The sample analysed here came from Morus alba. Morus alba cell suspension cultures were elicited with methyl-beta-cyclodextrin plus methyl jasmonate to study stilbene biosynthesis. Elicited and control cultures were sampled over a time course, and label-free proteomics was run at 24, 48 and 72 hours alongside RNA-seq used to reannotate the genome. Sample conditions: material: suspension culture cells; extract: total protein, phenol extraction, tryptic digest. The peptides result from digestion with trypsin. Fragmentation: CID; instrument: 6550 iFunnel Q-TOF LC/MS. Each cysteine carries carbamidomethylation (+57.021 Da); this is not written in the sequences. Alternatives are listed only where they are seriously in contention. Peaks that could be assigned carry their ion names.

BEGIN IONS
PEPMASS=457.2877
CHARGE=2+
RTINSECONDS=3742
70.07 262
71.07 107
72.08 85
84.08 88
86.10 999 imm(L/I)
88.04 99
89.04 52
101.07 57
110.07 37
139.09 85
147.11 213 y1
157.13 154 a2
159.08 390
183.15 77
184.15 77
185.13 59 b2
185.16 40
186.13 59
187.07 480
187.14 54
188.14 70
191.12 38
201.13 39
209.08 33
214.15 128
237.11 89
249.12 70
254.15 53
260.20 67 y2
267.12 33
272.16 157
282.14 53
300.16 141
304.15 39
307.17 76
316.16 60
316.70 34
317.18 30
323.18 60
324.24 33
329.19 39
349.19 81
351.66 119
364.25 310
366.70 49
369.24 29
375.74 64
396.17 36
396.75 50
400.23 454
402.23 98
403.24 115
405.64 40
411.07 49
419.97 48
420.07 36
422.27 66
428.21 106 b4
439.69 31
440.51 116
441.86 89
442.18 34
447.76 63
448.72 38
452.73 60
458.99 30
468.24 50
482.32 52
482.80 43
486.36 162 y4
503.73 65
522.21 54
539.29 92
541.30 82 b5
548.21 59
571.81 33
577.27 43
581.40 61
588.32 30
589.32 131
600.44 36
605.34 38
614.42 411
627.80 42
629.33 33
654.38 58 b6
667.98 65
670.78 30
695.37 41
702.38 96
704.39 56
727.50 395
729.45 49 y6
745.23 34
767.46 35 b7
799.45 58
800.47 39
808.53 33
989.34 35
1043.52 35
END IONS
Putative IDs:
1. ALENLLIK	highly likely, 90%
Calculated monoisotopic mass: 912.5644 Da
Precursor error: -3.9 ppm
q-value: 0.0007
Measured neutral mass: 912.561 Da
Order not shown by the fragments: A1-L2, E3-N4